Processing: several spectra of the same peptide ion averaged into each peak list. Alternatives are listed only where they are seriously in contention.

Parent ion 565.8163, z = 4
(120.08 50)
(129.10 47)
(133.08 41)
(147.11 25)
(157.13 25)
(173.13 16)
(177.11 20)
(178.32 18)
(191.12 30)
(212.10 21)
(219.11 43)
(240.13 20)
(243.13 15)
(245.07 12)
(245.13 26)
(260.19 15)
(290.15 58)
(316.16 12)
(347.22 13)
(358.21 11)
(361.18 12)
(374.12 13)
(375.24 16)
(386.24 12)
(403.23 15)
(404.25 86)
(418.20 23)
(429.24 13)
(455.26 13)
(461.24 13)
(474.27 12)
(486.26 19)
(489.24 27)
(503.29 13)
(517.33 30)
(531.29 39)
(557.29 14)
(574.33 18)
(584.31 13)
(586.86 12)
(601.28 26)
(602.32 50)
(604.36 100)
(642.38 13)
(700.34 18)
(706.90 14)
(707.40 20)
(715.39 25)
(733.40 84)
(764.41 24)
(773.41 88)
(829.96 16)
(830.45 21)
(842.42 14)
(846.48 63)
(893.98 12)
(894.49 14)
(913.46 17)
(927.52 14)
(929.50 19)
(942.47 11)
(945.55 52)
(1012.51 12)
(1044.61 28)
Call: FAALAGAIDEEKVVLESLGSIK
ID confidence: 0.99
Other candidates: none in contention
Mods: none | Formula: C102H170N24O33 | Theoretical neutral mass: 2259.2362 Da | Intensity explained: 71% | Cleavages seen: 18 of 21 | From protein: Delta-aminolevulinic acid dehydratase (hemB, P0ACB2)
Assignments:
120.08 imm F
129.10 y1-H2O
147.11 y1
191.12 a2
219.11 b2
243.13 int. LE
245.07 int. DE
260.19 y2
290.15 b3
347.22 y3
374.12 int. DEE
375.24 a4
386.24 y4-H2O
403.23 b4
404.25 y4
474.27 b5
503.29 a6
517.33 y5
531.29 b6
574.33 a7
584.31 b7-H2O
586.86 y11++
602.32 b7
604.36 y6
642.38 y12-H2O++
706.90 y13-H2O++
707.40 y13-H2O++ 13C
733.40 y7
764.41 b15++
773.41 y14++
829.96 y15++
830.45 y15++ 13C
846.48 y8
893.98 y17++
894.49 y17++ 13C
929.50 y18++
945.55 y9
1044.61 y10

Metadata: Source organism: Escherichia coli. Peptides were fragmented with HCD.